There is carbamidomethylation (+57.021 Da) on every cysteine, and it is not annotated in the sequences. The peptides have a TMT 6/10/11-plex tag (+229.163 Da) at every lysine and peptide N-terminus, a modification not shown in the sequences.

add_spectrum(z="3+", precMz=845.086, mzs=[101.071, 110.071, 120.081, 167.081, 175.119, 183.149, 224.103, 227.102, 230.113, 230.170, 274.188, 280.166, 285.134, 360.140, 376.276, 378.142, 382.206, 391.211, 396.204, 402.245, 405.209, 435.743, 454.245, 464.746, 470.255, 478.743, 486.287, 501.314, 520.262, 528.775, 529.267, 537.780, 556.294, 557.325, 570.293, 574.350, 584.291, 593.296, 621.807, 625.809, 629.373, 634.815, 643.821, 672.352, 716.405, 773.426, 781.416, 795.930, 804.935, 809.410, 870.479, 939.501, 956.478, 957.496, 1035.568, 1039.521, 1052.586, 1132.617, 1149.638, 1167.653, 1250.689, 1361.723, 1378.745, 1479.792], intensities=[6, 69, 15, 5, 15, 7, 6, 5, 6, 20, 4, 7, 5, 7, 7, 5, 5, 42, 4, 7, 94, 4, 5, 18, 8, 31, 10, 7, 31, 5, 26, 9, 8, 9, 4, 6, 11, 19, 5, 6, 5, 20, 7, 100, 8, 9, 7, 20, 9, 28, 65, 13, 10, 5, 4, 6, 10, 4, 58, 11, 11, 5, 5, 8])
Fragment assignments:
y1: 175.119
y2: 274.188
y3: 402.245
y4: 501.314
y5: 629.373
y6: 716.405
y7: 773.426
y8: 870.479
y8++: 435.743
b3: 486.287
b4: 557.325
b5: 672.352
b6: 809.410
b6++: 405.209
b7: 956.478
b7++: 478.743
b8++: 529.267
b9++: 593.296
b10++: 643.821
y9-H3PO4: 939.501
y9-H3PO4++: 470.255
y10-H3PO4: 1052.586
y11-H3PO4: 1149.638
y12-H3PO4: 1250.689
y13-H3PO4: 1378.745
y14-H3PO4: 1479.792
b6-H2O++: 396.204
b8-H2O: 1039.521
b8-H2O++: 520.262
b9-H2O++: 584.291
b10-H2O++: 634.815
a6: 781.416
internal-TQ: 230.113
internal-HF: 285.134
internal-PLS(ph): 378.142
immonium Q: 101.071
immonium H: 110.071
immonium F: 120.081
tag ion: 230.170
Top candidate: GAQADHFTQTPLS(ph)PGSQVQVR
ID confidence: 95%
PTMs: phosphorylation on S13
Calculated mass: 2532.2325 Da
Intensity explained: 78%
Bond coverage: 16 of 20
Protein's organism: Rattus norvegicus
Neutral mass: 2532.236 Da

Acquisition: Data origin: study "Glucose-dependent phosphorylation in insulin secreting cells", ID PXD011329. Sampled organism(s): Rattus norvegicus. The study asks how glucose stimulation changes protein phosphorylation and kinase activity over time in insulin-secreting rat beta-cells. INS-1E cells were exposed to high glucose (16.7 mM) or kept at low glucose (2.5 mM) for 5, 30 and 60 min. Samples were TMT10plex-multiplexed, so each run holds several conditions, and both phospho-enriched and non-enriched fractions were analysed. Recorded for this sample: strain: INS-1E; material: cell lysate; medium: Krebs-Ringer bicarbonate HEPES buffer; extract: TiO2 phosphopeptide-enriched; multiplexed conditions: high glucose 16.7 mM and low glucose 2.5 mM at 5, 30 and 60 min. Enzymatic digestion was performed using trypsin. MS used: LTQ Orbitrap Elite.